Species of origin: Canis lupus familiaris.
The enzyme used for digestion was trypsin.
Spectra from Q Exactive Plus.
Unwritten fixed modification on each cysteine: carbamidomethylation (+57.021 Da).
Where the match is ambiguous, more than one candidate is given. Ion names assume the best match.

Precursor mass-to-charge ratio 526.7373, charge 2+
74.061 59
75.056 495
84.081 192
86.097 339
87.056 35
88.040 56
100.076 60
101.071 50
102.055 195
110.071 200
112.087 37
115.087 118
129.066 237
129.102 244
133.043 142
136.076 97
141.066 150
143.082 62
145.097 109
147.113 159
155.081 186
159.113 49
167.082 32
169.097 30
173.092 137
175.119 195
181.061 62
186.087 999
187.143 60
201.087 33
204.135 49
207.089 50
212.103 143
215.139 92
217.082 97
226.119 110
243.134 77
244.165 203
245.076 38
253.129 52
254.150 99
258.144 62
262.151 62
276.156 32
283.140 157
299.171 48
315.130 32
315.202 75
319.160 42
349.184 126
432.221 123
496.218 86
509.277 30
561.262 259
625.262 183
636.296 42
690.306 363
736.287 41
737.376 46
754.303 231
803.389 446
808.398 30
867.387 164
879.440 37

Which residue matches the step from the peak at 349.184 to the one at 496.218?
Peak-to-peak difference 147.034; matches methionine (M) with oxidation, residue mass 147.035.

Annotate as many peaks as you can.
86.097 imm L/I | 101.071 imm Q | 102.055 imm E | 112.087 imm R-NH3 | 175.119 y1 | 186.087 b2 | 262.151 y2 | 299.171 b3 | 349.184 y3 | 432.221 y4-CH4SO | 496.218 y4 | 561.262 y5-CH4SO | 625.262 y5 | 690.306 y6-CH4SO | 736.287 y6-H2O | 754.303 y6 | 803.389 y7-CH4SO | 867.387 y7

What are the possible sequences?
#1 GQLEEM[Oxidation]SSR (0.99)

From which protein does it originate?
Apolipoprotein E (APOE, P18649), residues 240 to 248; it is shared, with other genes numbering 4.

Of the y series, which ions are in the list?
y1, y2, y3, y4, y5, y6 and y7.

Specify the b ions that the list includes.
b2 and b3.